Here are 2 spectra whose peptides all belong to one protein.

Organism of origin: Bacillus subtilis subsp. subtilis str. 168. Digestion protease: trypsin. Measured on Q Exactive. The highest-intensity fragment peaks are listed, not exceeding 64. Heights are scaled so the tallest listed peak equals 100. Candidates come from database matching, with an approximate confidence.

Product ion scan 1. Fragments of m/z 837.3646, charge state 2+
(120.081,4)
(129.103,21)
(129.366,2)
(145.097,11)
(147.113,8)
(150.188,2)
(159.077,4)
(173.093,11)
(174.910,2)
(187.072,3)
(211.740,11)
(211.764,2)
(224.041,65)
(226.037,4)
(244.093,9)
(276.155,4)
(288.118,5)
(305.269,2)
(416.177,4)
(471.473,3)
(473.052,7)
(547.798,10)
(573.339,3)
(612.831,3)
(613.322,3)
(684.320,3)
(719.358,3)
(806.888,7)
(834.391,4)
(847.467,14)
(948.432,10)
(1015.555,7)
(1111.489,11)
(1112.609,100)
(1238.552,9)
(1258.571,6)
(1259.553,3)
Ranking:
1. TADQFYNDDSQIEK: firm
Marked peaks: imm F = 120.081 | y(1)-H2O = 129.103 | a(2) = 145.097 | y(1) = 147.113 | b(2) = 173.093 | y(2) = 276.155 | b(3) = 288.118 | b(4) = 416.177 | y(6) = 719.358 | y(7) = 834.391 | y(8) = 948.432 | y(9) = 1111.489 | y(10) = 1258.571

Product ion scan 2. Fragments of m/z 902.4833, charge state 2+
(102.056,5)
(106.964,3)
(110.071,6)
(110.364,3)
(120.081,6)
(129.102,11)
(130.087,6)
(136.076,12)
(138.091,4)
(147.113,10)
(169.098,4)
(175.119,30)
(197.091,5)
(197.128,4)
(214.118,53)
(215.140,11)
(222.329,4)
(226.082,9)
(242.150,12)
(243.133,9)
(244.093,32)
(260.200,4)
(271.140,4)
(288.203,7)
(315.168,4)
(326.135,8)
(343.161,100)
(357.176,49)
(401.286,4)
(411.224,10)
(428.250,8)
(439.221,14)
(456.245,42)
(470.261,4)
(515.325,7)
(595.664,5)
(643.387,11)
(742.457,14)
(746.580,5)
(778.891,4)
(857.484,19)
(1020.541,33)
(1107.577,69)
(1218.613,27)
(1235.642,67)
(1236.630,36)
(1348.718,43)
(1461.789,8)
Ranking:
1. VNELIQSYDVQNLIR: firm
Marked peaks: imm E = 102.056 | imm Y = 136.076 | y(1) = 175.119 | b(2)-NH3 = 197.091 | b(2) = 214.118 | EL-CO internal = 215.140 | NE-H2O internal = 226.082 | IQ internal = 242.150 | EL internal = 243.133 | NE internal = 244.093 | y(2) = 288.203 | a(3) = 315.168 | b(3)-NH3 = 326.135 | b(3) = 343.161 | NEL internal = 357.176 | y(3) = 401.286 | a(4) = 428.250 | b(4)-NH3 = 439.221 | b(4) = 456.245 | NELI internal = 470.261 | y(4) = 515.325 | y(5) = 643.387 | y(6) = 742.457 | y(7) = 857.484 | y(8) = 1020.541 | y(9) = 1107.577 | y(10)-NH3 = 1218.613 | y(10) = 1235.642 | y(11) = 1348.718

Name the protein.
Purine nucleoside phosphorylase DeoD-type (deoD, O34925).

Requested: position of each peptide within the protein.
VNELIQSYDVQNLIR (73-87), TADQFYNDDSQIEK (155-168).

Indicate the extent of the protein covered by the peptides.
29 of the 233 residues, or 12%.